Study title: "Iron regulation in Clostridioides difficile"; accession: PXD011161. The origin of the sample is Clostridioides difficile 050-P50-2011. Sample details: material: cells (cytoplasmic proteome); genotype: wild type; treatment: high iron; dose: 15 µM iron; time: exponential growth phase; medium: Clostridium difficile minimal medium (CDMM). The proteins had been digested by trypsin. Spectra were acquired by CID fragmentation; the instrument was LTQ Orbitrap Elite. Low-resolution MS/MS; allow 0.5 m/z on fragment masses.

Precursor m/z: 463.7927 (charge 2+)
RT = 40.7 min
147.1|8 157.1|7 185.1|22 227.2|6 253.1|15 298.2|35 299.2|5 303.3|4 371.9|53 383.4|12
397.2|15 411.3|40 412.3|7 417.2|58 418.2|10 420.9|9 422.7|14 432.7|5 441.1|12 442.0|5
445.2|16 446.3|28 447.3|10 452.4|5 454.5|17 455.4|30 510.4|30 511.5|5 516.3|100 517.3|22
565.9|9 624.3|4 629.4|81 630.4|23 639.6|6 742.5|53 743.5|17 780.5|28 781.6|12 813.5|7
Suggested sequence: IAILVNRQ
P(correct): 99%
PTMs: none; Formula: C41H75N13O11; Bond coverage: 7 of 7; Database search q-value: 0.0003; Protein: Uncharacterized protein (BN1095_340104, A0A031WFX4); Precursor neutral mass: 925.571 Da; Order not shown by the fragments: none
Annotation: [(147.1, "y1"), (157.1, "a2"), (185.1, "b2"), (298.2, "b3"), (303.3, "y2"), (371.9, "y6^2"), (411.3, "b4"), (412.3, "b4+i"), (417.2, "y3"), (418.2, "y3+i"), (510.4, "b5"), (511.5, "b5+i"), (516.3, "y4"), (517.3, "y4+i"), (624.3, "b6"), (629.4, "y5"), (630.4, "y5+i"), (742.5, "y6"), (743.5, "y6+i"), (780.5, "b7"), (781.6, "b7+i"), (813.5, "y7")]